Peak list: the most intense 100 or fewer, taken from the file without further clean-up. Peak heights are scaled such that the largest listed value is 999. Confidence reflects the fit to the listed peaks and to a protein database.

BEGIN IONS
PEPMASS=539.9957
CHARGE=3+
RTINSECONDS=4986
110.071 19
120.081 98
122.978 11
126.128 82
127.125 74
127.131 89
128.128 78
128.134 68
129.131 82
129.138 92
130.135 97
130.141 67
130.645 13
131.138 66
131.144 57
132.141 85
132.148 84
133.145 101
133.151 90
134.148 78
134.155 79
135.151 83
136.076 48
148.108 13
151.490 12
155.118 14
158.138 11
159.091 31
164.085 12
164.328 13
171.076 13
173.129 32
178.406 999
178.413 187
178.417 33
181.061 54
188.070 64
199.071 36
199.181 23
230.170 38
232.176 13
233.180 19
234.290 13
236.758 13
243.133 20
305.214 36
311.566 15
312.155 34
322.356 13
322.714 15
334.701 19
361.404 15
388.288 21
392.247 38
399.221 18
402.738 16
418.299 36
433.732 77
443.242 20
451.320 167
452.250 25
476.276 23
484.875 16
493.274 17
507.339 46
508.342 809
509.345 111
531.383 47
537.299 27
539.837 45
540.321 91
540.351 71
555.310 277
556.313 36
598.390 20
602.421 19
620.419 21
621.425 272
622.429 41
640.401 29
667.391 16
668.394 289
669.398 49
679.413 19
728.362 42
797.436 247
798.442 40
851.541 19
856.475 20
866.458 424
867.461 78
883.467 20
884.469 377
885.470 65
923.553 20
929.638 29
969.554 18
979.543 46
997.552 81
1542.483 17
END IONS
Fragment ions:
451.320	y1 +K[+304.2071]
508.342	y2 +G
621.425	y3 +L
392.247	b1 +[+304.2071]-S
555.310	b2 +Y
668.394	b3 +L
797.436	b4 +E
884.469	b5 +S
997.552	b6 +L
537.299	b2-18
866.458	b5-18
979.543	b6-18
640.401	a3
856.475	a5
969.554	a6
243.133	int LE
136.076	imm(Y)
305.214	whole tag
126.128	tag reporter
127.125	tag reporter
127.131	tag reporter
128.128	tag reporter
128.134	tag reporter
129.131	tag reporter
129.138	tag reporter
130.135	tag reporter
130.141	tag reporter
131.138	tag reporter
131.144	tag reporter
132.141	tag reporter
132.148	tag reporter
133.145	tag reporter
133.151	tag reporter
134.148	tag reporter
134.155	tag reporter
135.151	tag reporter
509.345	y2 iso1
556.313	b2 iso1
622.429	y3 iso1
669.398	b3 iso1
798.442	b4 iso1
867.461	b5-18 iso1
885.470	b5 iso1
Proposed sequence: [+304.2071]-SYLESLLGK[+304.2071], very high, 99%
Formula: C62[13C]14H126N12[15N]4O21
Calculated monoisotopic mass: 1616.9635 Da
Precursor error: +1.1 ppm
Matched intensity: 65%
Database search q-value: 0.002
Protein's organism: Homo sapiens

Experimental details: The sample was sourced from Homo sapiens. Enzymatic digestion was performed using trypsin. Spectra from Orbitrap Fusion Lumos, fragmentation method HCD.